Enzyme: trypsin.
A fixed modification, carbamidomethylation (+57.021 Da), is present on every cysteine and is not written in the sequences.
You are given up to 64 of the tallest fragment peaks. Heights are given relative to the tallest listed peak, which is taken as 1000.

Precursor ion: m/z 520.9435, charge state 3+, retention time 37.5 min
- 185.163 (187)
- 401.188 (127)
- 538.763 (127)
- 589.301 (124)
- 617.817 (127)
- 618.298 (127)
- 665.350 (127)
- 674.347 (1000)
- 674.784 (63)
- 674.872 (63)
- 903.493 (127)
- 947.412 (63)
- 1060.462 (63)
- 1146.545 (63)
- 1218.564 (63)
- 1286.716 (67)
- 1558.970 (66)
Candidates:
1) VLIGTMVDRAEAER via the M+1 peak 90%
PTMs: none; Molecular formula: C65H114N20O22S; Monoisotopic mass: 1558.8137 Da; Matched intensity: 65%; Bonds covered: 4 of 13; Neutral mass: 1559.809 Da (M+1 peak)
Peak labels: 185.163 = a2, 538.763 = y9^2+, 589.301 = y10^2+, 617.817 = y11^2+, 665.350 = y12-18^2+, 674.347 = y12^2+